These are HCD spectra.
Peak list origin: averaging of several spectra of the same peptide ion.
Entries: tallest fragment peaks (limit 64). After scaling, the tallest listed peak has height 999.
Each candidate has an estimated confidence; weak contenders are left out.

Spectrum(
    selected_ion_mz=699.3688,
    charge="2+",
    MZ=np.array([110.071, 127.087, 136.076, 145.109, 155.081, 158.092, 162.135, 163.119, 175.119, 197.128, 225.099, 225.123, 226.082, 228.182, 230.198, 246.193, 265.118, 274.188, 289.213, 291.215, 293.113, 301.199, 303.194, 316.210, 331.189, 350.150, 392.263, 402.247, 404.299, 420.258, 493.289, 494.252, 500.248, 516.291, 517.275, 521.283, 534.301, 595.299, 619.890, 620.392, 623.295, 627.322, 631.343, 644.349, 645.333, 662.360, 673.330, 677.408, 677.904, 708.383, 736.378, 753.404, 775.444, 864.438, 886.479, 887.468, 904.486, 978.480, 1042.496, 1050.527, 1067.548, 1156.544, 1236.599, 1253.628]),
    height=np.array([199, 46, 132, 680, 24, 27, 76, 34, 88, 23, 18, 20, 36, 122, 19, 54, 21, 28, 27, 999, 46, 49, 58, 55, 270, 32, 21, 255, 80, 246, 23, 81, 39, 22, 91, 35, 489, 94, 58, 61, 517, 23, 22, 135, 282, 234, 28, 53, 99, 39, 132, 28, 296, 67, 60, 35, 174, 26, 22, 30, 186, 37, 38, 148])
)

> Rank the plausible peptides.
[iTRAQ4plex]-WYELQNEK[iTRAQ4plex] (prob. 0.99)

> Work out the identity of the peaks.
136.076	Imm-Y
145.109	intact tag
265.118	internal YE-CO
274.188	y(1)-NH3
291.215	y(1)
293.113	internal YE
303.194	a(1)
331.189	b(1)
402.247	y(2)-H2O
420.258	y(2)
494.252	b(2)
516.291	y(3)-H2O
517.275	y(3)-NH3
534.301	y(3)
595.299	a(3)
623.295	b(3)
644.349	y(4)-H2O
645.333	y(4)-NH3
662.360	y(4)
708.383	a(4)
736.378	b(4)
775.444	y(5)
864.438	b(5)
886.479	y(6)-H2O
887.468	y(6)-NH3
904.486	y(6)
978.480	b(6)
1050.527	y(7)-NH3
1067.548	y(7)